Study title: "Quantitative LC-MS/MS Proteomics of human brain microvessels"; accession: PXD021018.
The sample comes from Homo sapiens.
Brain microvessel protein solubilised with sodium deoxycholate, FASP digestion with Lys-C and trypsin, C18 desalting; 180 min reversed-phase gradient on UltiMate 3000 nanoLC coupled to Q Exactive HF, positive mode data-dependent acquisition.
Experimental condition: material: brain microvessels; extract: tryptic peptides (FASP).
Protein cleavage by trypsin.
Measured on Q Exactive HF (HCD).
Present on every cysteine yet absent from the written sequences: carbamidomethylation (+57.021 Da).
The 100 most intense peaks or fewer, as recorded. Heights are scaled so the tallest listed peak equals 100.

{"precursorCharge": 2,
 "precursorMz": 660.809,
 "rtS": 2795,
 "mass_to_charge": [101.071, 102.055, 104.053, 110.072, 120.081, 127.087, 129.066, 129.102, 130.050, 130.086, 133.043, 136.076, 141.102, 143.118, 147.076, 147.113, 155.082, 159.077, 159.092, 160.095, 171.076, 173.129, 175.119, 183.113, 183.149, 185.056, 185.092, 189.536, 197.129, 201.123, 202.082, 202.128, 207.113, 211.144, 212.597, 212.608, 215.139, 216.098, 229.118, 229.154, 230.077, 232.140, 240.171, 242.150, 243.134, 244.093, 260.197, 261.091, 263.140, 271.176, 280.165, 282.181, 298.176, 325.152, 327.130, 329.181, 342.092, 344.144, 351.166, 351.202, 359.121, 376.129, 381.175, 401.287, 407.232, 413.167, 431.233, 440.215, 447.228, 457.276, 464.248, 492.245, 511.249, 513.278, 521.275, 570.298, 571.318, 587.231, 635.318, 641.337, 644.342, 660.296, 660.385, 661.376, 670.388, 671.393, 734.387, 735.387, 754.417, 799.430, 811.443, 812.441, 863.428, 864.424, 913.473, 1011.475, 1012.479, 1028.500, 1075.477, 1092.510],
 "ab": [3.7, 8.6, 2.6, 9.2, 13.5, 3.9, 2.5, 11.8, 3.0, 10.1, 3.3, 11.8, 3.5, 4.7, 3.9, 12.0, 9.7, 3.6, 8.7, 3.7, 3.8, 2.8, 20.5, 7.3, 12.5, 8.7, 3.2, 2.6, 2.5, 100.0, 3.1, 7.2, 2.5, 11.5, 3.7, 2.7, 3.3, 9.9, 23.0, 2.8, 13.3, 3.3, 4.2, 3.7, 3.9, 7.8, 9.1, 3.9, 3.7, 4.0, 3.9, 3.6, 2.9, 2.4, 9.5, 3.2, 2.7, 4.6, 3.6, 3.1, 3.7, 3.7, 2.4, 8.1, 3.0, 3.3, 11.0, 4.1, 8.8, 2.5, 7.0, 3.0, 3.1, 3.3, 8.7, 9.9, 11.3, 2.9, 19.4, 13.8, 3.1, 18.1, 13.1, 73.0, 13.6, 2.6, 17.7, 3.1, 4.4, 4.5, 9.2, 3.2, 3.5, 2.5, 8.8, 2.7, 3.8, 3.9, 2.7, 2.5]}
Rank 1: DLDNEVNNM(ox)LK
Estimated probability: 99%
Other possibilities: none
Calculated mass: 1319.6027 Da; Share of listed intensity explained: 39%; Backbone bonds with an ion: 9 of 10; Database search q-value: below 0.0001; From protein: Laminin subunit gamma-1 (LAMC1, P11047); Specificity: one end was not made by the enzyme; Stretches of unproven order: D1-L2
Ion assignments: 102.055 immonium E, 104.053 immonium M, 129.102 y1-H2O+, 130.086 y1-NH3+, 147.113 y1+, 201.123 a2+, 202.128 a2+ isotope, 229.118 b2+, 260.197 y2+, 344.144 b3+, 359.121 internal-DNE, 376.129 internal-NNM(ox), 407.232 y3+, 457.276 y4-CH4SO+, 521.275 y4+, 571.318 y5-CH4SO+, 587.231 b5+, 635.318 y5+, 670.388 y6-CH4SO+, 671.393 y6-CH4SO+ isotope, 734.387 y6+, 735.387 y6+ isotope, 799.430 y7-CH4SO+, 863.428 y7+, 864.424 y7+ isotope, 913.473 y8-CH4SO+, 1028.500 y9-CH4SO+, 1075.477 y9-NH3+